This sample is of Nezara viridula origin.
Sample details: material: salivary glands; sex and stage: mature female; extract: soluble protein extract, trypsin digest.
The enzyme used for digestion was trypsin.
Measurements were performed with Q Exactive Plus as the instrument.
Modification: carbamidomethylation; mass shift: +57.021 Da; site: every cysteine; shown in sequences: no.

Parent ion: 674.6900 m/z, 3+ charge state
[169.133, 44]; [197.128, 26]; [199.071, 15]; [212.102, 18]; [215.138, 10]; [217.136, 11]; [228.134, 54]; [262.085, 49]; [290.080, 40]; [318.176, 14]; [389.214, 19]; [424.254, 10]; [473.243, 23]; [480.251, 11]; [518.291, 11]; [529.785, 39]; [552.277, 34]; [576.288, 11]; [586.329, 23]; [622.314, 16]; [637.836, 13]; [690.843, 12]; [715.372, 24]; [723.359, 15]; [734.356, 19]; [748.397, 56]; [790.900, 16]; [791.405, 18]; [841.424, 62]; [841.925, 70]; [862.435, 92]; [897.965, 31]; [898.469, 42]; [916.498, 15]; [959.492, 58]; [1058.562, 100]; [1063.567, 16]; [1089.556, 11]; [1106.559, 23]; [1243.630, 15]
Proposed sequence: GGIITISHHFPNPVYAGNK, 99%
Mods: none
Formula: C93H140N26O25
Error: -0.1 ppm
Intensity explained: 69%
Bond coverage: 13 of 18
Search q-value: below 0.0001
From protein: GH26 domain-containing protein (NEZAVI_LOCUS687, A0A9P0E6F0)
Residues: 142-160
Taxon: Nezara viridula
Observed mass: 2021.048 Da
Order taken from the database: G1-I3, P13-V14, G17-K19
Interpreted peaks:
  318.176 y3
  389.214 y4
  552.277 y5
  748.397 y7
  862.435 y8
  959.492 y9
  480.251 y9++
  1106.559 y10
  1243.630 y11
  622.314 y11++
  690.843 y12++
  734.356 y13++
  790.900 y14++
  841.424 y15++
  897.965 y16++
  228.134 b3
  916.498 b9
  1063.567 b10
  637.836 b12++
  424.254 b5-H2O
  169.133 internal-PV-CO
  197.128 internal-PV
  212.102 internal-PN
  215.138 internal-IT
  791.405 y14++ isotope
  841.925 y15++ isotope
  898.469 y16++ isotope